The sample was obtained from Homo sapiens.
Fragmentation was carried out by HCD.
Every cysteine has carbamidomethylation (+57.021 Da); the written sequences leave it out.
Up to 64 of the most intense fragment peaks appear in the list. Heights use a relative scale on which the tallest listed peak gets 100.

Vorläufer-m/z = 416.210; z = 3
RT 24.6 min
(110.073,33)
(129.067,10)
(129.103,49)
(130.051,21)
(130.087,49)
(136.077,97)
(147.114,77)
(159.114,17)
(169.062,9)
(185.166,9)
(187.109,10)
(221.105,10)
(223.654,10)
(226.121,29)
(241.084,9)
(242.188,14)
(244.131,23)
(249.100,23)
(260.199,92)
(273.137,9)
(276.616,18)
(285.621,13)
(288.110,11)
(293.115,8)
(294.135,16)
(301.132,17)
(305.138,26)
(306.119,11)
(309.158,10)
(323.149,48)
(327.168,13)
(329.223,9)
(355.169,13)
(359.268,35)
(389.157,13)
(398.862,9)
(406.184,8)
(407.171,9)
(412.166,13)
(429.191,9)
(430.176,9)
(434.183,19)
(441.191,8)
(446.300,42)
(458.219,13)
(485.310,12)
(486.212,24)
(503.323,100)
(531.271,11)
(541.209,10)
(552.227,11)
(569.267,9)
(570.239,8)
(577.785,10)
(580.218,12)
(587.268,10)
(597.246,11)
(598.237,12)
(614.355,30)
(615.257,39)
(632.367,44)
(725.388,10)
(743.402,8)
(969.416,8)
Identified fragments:
147.114 y1 +K
260.199 y2 +I
359.268 y3 +V
446.300 y4 +S
223.654 y4++
503.323 y5 +G
632.367 y6 +E
531.271 y9++ +HYE
323.149 b3 +GQH
486.212 b4 +Y
615.257 b5 +E
129.103 y1-H2O
130.087 y1-NH3
242.188 y2-H2O
485.310 y5-H2O
614.355 y6-H2O
743.402 y7-H2O
169.062 b2-NH3
305.138 b3-H2O
306.119 b3-NH3
597.246 b5-H2O
969.416 b9-H2O
458.219 a4
159.114 internal-SV-CO
187.109 internal-SV
226.121 internal-GSV-H2O
244.131 internal-GSV
273.137 internal-HY-CO
293.115 internal-YE
301.132 internal-HY
412.166 internal-HYE-H2O
429.191 internal-QHY
430.176 internal-HYE
110.073 H immonium
136.077 Y immonium
Possible sequences: {"GQHYEEGSVIK": "98%"}
Modified residues: none
Calculated mass: 1245.5990 Da
Share of listed intensity explained: 75%
From protein: Tubulointerstitial nephritis antigen (TINAG, Q9UJW2)
Residues: 124-134
Taxon: Homo sapiens